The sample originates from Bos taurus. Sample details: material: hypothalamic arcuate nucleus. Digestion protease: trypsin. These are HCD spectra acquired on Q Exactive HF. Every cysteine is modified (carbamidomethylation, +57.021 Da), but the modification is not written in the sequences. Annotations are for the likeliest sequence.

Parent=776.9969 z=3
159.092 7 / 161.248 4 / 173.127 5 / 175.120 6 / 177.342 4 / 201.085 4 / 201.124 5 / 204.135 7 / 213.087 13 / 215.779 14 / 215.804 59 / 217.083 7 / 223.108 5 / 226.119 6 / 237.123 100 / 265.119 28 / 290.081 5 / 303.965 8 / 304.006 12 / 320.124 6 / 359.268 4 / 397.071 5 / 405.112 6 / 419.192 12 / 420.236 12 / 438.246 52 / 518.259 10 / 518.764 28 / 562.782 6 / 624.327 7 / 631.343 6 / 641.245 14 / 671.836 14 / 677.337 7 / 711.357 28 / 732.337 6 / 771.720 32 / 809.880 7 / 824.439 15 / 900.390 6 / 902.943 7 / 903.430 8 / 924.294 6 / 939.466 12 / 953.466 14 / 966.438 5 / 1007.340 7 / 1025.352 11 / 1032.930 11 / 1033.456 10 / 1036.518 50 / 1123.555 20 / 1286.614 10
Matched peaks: y2 (204.135) | y4 (438.246) | y5 (624.327) | y6 (711.357) | y7 (824.439) | y8 (939.466) | y9 (1036.518) | y9^2 (518.764) | y10 (1123.555) | y11 (1286.614) | y18^2 (1032.930) | b2 (265.119) | y4-H2O (420.236) | b8-H2O (924.294) | b9-H2O (1025.352) | a2 (237.123) | internal IS-CO (173.127) | internal IS (201.124) | internal PD (213.087) | internal SE (217.083) | internal EC (290.081) | immonium W (159.092)
Potential peptides:
  TYSECEDGTYSPDISWPHGK (almost certain, 99%)
Formula: C101H141N25O37S; Monoisotopic mass: 2327.9641 Da; Error: +2.1 ppm; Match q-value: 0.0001; From protein: Phosphatidylserine synthase 1 (PTDSS1, Q2KHY9); Location: 415-434; Taxon: Bos taurus; Stretches of unproven order: T1-Y2, S3-T9, P17-H18, G19-K20